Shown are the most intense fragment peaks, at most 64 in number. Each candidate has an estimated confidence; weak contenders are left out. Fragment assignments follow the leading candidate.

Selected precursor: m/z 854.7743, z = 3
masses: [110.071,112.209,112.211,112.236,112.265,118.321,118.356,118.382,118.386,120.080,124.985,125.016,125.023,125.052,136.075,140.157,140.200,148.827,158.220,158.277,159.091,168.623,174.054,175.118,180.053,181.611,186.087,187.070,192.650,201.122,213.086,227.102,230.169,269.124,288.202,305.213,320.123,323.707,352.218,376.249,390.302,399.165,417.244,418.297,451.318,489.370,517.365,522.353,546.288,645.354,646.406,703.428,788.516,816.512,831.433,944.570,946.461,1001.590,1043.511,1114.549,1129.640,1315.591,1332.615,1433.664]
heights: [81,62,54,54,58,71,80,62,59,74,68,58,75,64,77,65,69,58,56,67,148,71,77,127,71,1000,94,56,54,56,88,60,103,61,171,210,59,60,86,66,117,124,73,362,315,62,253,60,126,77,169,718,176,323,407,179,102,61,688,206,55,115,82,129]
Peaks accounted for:
y1 +R	175.118
y2 +L	288.202
y3 +E	417.244
y4 +E	546.288
y5 +V	645.354
y6 +W	831.433
y7 +D	946.461
y8 +P	1043.511
y9 +A	1114.549
y10 +W[+31.9898]	1332.615
y11 +T	1433.664
b1 +[+304.2071]-L	418.297
b2 +V	517.365
b3 +E	646.406
b4 +G	703.428
b5 +L	816.512
b6 +Q	944.570
b7 +G	1001.590
b8 +Q	1129.640
y10-17	1315.591
a1	390.302
a2	489.370
a5	788.516
int(QG)	186.087
int(EG)	187.070
int(PD)	213.086
int(TW[+31.9898])	320.123
int(PDW)	399.165
W immonium	159.091
intact tag	305.213
Best match: [+304.2071]-LVEGLQGQTW[+31.9898]APDWVEELR
Certainty: strong, 90%
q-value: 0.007
Protein: 2-hydroxyacyl-CoA lyase 2 (ILVBL, A1L0T0)
Protein positions: 405-423
Species: Homo sapiens
Precursor neutral mass: 2561.301 Da
Residues the ladder does not order: none

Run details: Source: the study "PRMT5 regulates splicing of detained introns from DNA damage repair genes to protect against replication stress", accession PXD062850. Sampled organism(s): Homo sapiens. The sample: material: Merkel cell carcinoma cells. The sample was digested using trypsin. Acquisition: HCD on Orbitrap Eclipse.